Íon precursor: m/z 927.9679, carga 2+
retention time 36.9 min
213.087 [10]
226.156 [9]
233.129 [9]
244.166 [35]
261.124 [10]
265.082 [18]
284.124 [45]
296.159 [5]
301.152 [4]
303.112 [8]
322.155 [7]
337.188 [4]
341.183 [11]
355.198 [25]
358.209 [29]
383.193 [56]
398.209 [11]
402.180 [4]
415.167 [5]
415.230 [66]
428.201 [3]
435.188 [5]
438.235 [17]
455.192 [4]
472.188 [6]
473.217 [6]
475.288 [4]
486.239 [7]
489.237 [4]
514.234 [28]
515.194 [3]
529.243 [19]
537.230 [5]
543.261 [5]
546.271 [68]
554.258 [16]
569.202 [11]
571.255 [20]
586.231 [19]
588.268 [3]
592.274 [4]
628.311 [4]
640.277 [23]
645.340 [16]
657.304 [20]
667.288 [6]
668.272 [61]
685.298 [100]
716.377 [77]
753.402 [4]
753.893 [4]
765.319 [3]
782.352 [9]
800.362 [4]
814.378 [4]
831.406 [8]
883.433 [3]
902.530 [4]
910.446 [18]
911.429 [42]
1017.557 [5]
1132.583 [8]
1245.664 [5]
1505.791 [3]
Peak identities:
ion	m/z
y5	475.288
y10	902.530
y11	1017.557
y12	1132.583
y13	1245.664
y15	1505.791
y15^2	753.402
a2	322.155
Proposed sequence: WYPYIDN[Deamidated]GGTVIGLTGK (50%); or another sequence or form (50%)
Neutral mass: 1853.921 Da

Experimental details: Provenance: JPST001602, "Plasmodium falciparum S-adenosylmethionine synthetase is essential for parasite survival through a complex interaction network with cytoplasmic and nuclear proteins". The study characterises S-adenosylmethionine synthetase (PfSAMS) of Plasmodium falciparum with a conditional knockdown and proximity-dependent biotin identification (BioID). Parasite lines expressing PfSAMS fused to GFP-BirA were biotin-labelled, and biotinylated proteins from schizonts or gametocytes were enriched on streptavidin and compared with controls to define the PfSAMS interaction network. Conditions of this sample: organism: Plasmodium falciparum; strain: NF54; extract: streptavidin pull-down of biotinylated proteins; method: nanoLC-MS/MS Orbitrap Exploris 480 DDA positive mode. Cleaved with trypsin. Fragmentation method: HCD.